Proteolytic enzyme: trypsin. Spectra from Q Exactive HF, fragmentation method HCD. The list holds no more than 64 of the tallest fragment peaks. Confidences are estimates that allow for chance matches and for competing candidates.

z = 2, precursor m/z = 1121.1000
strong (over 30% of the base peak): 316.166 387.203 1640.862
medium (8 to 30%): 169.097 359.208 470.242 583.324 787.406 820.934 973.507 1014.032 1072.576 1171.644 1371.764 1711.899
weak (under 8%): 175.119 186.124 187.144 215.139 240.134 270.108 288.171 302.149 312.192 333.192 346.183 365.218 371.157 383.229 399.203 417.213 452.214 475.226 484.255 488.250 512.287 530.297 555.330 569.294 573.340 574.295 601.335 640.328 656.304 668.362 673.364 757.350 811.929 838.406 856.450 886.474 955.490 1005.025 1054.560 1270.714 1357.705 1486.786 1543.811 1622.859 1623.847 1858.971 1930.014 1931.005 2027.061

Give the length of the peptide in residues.
Residue count: 22.

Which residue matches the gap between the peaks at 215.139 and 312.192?
It works out to 97.053, which fits proline (P) (residue mass 97.053).

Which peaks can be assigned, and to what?
175.12 y1, 346.18 y3, 475.23 y4, 574.30 y5, 673.36 y6, 787.41 y7, 886.47 y8, 973.51 y9, 1072.58 y10, 1171.64 y11, 1270.71 y12, 1371.76 y13, 1486.79 y14, 1543.81 y15, 1640.86 y16, 820.93 y16 2+, 1711.90 y17, 856.45 y17 2+, 1858.97 y18, 1930.01 y19, 2027.06 y20, 1014.03 y20 2+, 215.14 b2, 312.19 b3, 383.23 b4, 530.30 b5, 601.34 b6, 955.49 y9-H2O, 1054.56 y10-H2O, 1622.86 y16-H2O, 1623.85 y16-NH3, 811.93 y16-H2O 2+, 1005.03 y20-H2O 2+, 365.22 b4-H2O, 512.29 b5-H2O, 583.32 b6-H2O, 187.14 a2, 573.34 a6, 169.10 internal PA, 270.11 internal PGD, 316.17 internal PAF, 371.16 internal PGDT, 387.20 internal PAFA, 484.26 internal PAFAP, 569.29 internal PGDTVV, 1931.01 y19 isotope

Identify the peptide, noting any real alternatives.
TIPAFAPGDTVVVSVNVVEGNR [high]

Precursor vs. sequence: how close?
Since the calculated m/z is 1121.0973, the error works out to +2.4 ppm.

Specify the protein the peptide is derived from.
Large ribosomal subunit protein bL19 (rplS, Q0KD78), residues 20 to 41.

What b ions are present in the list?
b2, b3, b4, b5 and b6.